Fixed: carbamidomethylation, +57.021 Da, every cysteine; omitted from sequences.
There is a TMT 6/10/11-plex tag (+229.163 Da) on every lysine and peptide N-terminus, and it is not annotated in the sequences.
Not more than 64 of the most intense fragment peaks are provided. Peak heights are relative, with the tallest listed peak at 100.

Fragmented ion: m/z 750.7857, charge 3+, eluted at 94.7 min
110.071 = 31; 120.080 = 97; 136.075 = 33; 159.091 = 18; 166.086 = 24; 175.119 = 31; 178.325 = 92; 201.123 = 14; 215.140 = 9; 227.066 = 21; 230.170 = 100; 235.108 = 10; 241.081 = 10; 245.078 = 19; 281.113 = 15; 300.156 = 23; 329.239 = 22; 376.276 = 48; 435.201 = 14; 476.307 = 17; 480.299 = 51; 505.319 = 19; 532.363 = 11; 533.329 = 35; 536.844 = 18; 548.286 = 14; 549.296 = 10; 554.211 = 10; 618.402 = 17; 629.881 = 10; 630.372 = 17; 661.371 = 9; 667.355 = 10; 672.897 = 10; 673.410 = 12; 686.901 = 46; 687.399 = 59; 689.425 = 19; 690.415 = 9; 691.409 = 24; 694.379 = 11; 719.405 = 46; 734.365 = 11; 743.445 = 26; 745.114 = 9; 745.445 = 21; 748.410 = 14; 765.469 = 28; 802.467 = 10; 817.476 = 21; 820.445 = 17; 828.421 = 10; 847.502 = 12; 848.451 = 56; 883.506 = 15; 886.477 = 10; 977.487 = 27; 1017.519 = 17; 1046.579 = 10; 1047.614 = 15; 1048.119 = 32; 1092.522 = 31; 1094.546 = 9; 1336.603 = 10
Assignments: y1 +K at 376.276 | y2 +E at 505.319 | y3 +L at 618.402 | y4 +F at 765.469 | b5++ at 480.299 | b6++ +I at 536.844 | b7++ +W at 629.881 | b8++ +N at 686.901 | b9++ +I at 743.445 | precursor-NH3+++ at 745.114 | imm(F) at 120.080 | imm(W) at 159.091 | whole tag at 230.170 | b8++ isotope at 687.399 | precursor-NH3+++ isotope at 745.445
Proposed sequence: SLGKDIWNIFLEK (99%)
Elemental formula: C98[13C]12H175N20[15N]3O26
Calculated mass: 2249.3392 Da
Explained intensity: 37%
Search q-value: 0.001
Measured neutral mass: 2249.335 Da
Order not fixed by the main ion series: S1-D5

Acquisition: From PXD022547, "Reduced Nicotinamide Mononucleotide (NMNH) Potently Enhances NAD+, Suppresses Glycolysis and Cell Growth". Sampled organism(s): Homo sapiens. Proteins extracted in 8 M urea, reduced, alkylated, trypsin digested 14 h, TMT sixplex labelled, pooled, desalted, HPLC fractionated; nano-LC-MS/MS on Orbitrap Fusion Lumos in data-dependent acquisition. The sample: material: cultured cells. Digestion enzyme: trypsin. Run on Orbitrap Fusion Lumos, fragmented with HCD.